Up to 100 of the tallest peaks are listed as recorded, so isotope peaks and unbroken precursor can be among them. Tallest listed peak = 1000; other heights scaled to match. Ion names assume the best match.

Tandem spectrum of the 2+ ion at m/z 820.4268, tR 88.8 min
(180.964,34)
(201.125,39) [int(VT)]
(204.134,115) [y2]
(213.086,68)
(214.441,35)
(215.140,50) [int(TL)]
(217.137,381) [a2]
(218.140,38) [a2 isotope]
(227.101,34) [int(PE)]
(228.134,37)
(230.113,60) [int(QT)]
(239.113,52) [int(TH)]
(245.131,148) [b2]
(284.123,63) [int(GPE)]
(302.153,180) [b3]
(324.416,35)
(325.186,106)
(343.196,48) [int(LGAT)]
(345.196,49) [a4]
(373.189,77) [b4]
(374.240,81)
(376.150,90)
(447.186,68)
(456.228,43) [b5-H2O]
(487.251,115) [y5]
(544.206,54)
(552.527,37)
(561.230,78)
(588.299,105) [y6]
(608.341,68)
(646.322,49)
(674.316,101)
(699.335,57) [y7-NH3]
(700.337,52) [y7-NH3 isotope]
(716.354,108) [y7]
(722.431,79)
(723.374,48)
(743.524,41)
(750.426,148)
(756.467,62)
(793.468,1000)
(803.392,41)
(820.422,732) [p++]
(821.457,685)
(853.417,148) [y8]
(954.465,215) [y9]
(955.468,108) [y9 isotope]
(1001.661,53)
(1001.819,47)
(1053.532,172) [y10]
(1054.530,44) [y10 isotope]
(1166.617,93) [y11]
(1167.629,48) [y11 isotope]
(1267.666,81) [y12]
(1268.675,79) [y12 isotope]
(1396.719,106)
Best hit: MLGATLVTHQTGPEGK 99%
Modifications: none | Mass error: -0.5 ppm | Bond coverage: 11 of 15 | From protein: Succinate--CoA ligase [ADP-forming] subunit beta (sucC, Q8KFE7) | Residues: 80-95 | Organism: Chlorobaculum tepidum | Order not shown by the fragments: M1-L2, G12-E14, G15-K16

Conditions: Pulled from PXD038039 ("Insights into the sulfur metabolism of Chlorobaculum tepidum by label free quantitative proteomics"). Material from Chlorobaculum tepidum TLS was analysed. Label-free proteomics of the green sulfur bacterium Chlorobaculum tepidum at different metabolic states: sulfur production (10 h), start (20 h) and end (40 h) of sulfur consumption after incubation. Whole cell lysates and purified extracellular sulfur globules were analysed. Recorded for this sample: material: whole cell lysate; time: 40 hours post incubation. Proteolysis: trypsin. Fragmentation technique: HCD.